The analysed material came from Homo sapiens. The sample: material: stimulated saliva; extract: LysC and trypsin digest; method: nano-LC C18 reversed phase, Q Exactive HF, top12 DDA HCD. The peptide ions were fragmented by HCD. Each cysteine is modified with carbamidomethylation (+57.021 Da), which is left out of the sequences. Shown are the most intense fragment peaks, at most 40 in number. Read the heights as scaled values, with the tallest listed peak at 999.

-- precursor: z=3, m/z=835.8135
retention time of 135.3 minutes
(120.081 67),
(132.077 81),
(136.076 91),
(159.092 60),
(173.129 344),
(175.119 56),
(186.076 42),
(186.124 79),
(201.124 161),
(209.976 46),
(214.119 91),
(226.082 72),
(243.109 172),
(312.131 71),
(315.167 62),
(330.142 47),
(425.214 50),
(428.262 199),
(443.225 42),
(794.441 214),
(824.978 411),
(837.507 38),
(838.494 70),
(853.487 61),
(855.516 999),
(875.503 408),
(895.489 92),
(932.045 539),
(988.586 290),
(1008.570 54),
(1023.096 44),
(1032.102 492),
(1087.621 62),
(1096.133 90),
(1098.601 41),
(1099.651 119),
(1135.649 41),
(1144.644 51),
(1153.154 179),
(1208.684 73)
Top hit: TVNQSLLTPLNLQIDPSIQRVR
P(correct): 90%
Theoretical neutral mass: 2504.4075 Da
Source protein: Keratin, type II cytoskeletal 5 (KRT5, P13647)
Location: 144-165
Protein's organism: Homo sapiens
Order taken from the database: T1-V2, P9-D15, P16-V21
Explained peaks:
(120.081 67) (none),
(132.077 81) (none),
(136.076 91) (none),
(159.092 60) (none),
(173.129 344) (a2),
(175.119 56) (y1),
(186.076 42) (none),
(186.124 79) (internal-VN-CO),
(201.124 161) (b2),
(209.976 46) (none),
(214.119 91) (internal-VN),
(226.082 72) (none),
(243.109 172) (internal-NQ),
(312.131 71) (internal-NQS-H2O),
(315.167 62) (b3),
(330.142 47) (internal-NQS),
(425.214 50) (b4-H2O),
(428.262 199) (y7 2+),
(443.225 42) (b4),
(794.441 214) (none),
(824.978 411) (y14 2+),
(837.507 38) (y7-H2O),
(838.494 70) (y7-NH3),
(853.487 61) (none),
(855.516 999) (y7),
(875.503 408) (y15 2+),
(895.489 92) (none),
(932.045 539) (y16 2+),
(988.586 290) (y17 2+),
(1008.570 54) (none),
(1023.096 44) (y18-H2O 2+),
(1032.102 492) (y18 2+),
(1087.621 62) (y19-NH3 2+),
(1096.133 90) (y19 2+),
(1098.601 41) (none),
(1099.651 119) (none),
(1135.649 41) (none),
(1144.644 51) (y20-NH3 2+),
(1153.154 179) (y20 2+),
(1208.684 73) (none)